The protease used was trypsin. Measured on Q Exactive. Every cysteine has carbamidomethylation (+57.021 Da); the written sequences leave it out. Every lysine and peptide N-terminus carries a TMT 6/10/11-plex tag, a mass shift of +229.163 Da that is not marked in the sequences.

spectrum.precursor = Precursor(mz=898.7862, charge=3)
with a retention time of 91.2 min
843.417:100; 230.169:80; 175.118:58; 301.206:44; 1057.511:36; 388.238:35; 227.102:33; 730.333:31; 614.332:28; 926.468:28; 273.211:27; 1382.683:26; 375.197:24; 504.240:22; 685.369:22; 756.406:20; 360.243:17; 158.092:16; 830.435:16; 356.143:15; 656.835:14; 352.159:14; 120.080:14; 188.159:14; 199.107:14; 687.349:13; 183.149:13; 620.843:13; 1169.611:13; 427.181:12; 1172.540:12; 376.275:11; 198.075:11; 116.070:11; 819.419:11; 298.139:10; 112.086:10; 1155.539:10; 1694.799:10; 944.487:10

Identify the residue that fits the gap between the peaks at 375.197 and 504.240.
The spacing comes out at 129.043. That corresponds to glutamate (E), residue mass 129.043.

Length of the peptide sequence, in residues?
Residue count: 23.

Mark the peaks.
112.086 = imm. R-NH3, 158.092 = y1-NH3, 175.118 = y1, 199.107 = int(TP), 227.102 = int(PE), 230.169 = intact tag, 273.211 = a1, 298.139 = int(PEA), 301.206 = b1, 356.143 = int(PEE), 360.243 = a2, 375.197 = y3, 388.238 = b2, 427.181 = int(PEEA), 504.240 = y4, 614.332 = b4, 656.835 = b11^2, 685.369 = b5, 730.333 = y6, 756.406 = b6, 819.419 = b14^2, 843.417 = y7, 926.468 = b16^2, 944.487 = b8, 1057.511 = y9, 1172.540 = y10, 1382.683 = y12

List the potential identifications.
1. ASPEAASTPRDPIDVDLPEEAER | 0.99

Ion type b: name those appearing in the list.
b1, b2, b4, b5, b6, b8, b11, b14 and b16.